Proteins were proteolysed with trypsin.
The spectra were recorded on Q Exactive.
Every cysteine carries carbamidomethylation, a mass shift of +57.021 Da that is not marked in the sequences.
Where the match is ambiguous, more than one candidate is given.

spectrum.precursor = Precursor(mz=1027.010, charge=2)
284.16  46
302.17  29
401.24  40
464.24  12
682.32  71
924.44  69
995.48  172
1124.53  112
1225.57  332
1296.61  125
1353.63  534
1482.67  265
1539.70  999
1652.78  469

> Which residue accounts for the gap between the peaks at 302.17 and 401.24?
The distance between the peaks is 99.07, which fits the residue mass of valine (V), 99.07.

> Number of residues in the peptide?
20 amino acid residues.

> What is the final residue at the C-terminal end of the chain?
It is arginine (R).

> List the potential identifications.
STLVLGEGATEAEISMTSTR - secure

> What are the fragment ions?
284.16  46 b3-H2O
302.17  29 b3
401.24  40 b4
464.24  12 y4
682.32  71 y6
924.44  69 y8
995.48  172 y9
1124.53  112 y10
1225.57  332 y11
1296.61  125 y12
1353.63  534 y13
1482.67  265 y14
1539.70  999 y15
1652.78  469 y16

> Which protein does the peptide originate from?
Protein AMBP (AMBP, P02760), residues 66 to 85.

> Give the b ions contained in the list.
b3 and b4.